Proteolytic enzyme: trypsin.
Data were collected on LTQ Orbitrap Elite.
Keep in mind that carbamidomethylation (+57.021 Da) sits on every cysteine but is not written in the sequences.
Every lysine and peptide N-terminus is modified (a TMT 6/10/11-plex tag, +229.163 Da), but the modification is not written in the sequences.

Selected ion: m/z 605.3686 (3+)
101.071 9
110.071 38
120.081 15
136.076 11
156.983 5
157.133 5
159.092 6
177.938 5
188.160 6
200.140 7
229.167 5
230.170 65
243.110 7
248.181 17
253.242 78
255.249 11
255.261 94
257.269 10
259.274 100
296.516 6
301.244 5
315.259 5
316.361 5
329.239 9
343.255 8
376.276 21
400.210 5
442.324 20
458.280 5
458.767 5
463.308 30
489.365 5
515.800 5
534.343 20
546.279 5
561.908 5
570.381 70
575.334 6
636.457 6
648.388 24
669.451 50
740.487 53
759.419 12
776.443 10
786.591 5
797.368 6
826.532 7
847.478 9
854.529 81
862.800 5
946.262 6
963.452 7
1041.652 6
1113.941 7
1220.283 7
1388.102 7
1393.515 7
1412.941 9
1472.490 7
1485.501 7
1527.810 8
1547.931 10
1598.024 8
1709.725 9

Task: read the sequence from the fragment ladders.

The precursor has m/z 605.3686 and charge 3+, which gives a neutral mass of 1813.084 Da.

The y series goes from the C-terminus, and its starting value is water plus a proton (19.018):
y1 376.276: +357.258 = K(+229.16)
y2 463.308: +87.032 = S
y3 534.343: +71.035 = A
y4 648.388: +114.045 = N
y5 776.443: +128.055 = Q
y6 847.478: +71.035 = A
MH+ exceeds the last y ion by 966.61, corresponding to an open gap

b ions: N-terminus first, starting mass one proton (1.007):
b1 329.239: +328.232 = V with the terminal +229.16
b2 442.324: +113.085 = L/I
b3 570.381: +128.057 = Q
b4 669.451: +99.070 = V
b5 740.487: +71.036 = A
b6 854.529: +114.042 = N

The complement of y 847.478 lies 113.09 from b 854.529: L/I

Calculated mass 1813.083 Da; matched peptide VIQVANIAQNASK. Note that the steps do not separate L from I.

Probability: 0.99
Ion assignments: 101.071 imm(Q); 230.170 tag ion; 301.244 a1; 329.239 b1; 376.276 y1; 442.324 b2; 463.308 y2; 534.343 y3; 570.381 b3; 648.388 y4; 669.451 b4; 740.487 b5; 759.419 y5-NH3; 776.443 y5; 826.532 a6; 847.478 y6; 854.529 b6